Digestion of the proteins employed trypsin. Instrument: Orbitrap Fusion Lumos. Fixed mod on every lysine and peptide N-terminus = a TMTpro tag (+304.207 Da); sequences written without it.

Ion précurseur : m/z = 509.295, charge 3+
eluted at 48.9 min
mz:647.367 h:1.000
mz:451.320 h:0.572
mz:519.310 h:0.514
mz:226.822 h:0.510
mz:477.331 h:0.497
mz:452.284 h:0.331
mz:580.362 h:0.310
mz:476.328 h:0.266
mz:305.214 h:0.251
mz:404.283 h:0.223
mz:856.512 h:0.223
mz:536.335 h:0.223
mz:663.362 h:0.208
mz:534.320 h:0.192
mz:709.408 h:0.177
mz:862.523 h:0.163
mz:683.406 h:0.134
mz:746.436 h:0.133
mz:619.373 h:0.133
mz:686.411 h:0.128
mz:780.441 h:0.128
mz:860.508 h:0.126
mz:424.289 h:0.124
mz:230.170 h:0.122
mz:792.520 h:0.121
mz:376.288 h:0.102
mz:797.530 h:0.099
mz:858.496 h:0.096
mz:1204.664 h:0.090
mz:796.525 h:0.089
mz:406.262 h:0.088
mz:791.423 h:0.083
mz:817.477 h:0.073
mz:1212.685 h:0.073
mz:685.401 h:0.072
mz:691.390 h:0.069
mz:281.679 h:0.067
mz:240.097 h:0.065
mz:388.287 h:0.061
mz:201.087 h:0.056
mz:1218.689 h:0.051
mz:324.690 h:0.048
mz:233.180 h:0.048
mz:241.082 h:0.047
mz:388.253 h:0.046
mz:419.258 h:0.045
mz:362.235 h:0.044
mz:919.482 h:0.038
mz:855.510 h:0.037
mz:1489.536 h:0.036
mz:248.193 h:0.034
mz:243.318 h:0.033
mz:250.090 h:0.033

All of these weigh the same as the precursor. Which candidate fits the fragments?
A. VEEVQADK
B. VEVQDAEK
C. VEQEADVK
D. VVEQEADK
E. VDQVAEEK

Answer: E
The counts of b and y ions that match are 2 for A, 3 for B, 2 for C, 2 for D and 9 for E.

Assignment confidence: very strong
Fragment ions:
451.320 y1
580.362 y2
709.408 y3
780.441 y4
404.283 b1
519.310 b2
647.367 b3
746.436 b4
817.477 b5
281.679 y2-H2O²⁺
691.390 y3-H2O
376.288 a1
619.373 a3
201.087 int AE
305.214 tag ion